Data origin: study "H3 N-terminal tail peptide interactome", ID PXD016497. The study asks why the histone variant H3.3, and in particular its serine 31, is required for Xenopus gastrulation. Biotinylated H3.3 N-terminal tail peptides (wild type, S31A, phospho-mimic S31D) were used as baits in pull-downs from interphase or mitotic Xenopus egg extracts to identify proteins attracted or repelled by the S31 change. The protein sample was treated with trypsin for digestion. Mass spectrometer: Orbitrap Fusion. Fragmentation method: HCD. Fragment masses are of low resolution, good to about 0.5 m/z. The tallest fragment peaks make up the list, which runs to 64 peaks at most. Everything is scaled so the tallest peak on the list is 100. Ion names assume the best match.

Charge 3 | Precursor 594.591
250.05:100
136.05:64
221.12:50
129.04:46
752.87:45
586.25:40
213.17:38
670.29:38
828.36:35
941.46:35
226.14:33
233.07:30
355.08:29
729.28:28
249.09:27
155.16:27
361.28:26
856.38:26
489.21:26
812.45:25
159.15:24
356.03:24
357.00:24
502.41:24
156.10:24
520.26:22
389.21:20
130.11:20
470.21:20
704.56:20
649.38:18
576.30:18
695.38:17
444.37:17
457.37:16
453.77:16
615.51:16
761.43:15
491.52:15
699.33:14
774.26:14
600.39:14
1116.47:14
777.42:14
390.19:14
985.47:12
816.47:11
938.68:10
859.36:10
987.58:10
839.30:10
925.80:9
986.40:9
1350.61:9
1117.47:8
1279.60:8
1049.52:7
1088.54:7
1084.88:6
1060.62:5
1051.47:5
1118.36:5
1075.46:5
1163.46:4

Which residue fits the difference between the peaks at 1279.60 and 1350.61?
The spacing of 71.01 matches alanine (A), whose residue mass is 71.04.

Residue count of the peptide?
15 residues in total.

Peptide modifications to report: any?
None to report.

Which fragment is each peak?
136.05 = imm. Y | 159.15 = imm. W | 213.17 = y2 | 250.05 = a2 | 470.21 = y4 | 502.41 = y13^3+ | 670.29 = y6 | 695.38 = y12-18^2+ | 704.56 = y12^2+ | 752.87 = y13^2+ | 856.38 = y7 | 985.47 = y8 | 986.40 = y8 isotope | 1116.47 = y9 | 1117.47 = y9 isotope | 1279.60 = y10 | 1350.61 = y11

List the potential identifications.
NYPGAYMEWAEKEGH, near certain, 99%

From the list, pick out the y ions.
y2, y4, y6, y7, y8, y9, y10, y11, y12 and y13.